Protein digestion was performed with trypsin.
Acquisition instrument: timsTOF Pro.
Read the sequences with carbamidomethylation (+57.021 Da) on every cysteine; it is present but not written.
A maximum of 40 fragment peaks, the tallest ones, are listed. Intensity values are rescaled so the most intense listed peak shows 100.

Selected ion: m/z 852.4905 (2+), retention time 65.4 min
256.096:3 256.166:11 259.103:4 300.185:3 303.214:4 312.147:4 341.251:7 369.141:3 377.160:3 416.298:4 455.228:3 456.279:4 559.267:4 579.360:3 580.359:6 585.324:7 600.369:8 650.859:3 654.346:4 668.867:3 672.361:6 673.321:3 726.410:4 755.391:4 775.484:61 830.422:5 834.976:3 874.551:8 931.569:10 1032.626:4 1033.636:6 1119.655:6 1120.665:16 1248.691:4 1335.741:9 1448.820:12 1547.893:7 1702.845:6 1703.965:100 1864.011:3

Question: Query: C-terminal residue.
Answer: R (arginine).

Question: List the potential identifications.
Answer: GVVISESTGVPVYLKR (99%)

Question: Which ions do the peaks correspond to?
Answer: 256.166 = b3 | 303.214 = y2 | 416.298 = y3 | 456.279 = b5 | 579.360 = y4 | 585.324 = b6 | 654.346 = b7-H2O | 672.361 = b7 | 755.391 = b8-H2O | 775.484 = y6 | 830.422 = b9 | 874.551 = y7 | 931.569 = y8 | 1032.626 = y9 | 1119.655 = y10 | 1248.691 = y11 | 1335.741 = y12 | 1448.820 = y13 | 1547.893 = y14 | 1703.965 = parent

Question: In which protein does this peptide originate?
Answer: Threonine dehydratase, mitochondrial (SPBC1677.03c, O94634), residues 119 to 134.

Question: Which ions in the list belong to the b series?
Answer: b3, b5, b6, b7 and b9.

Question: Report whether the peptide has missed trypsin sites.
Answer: Missed after K15; count 1.

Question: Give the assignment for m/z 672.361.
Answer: m/z 672.361 is b7: the first 7 residues (GVVISES), charge 1+.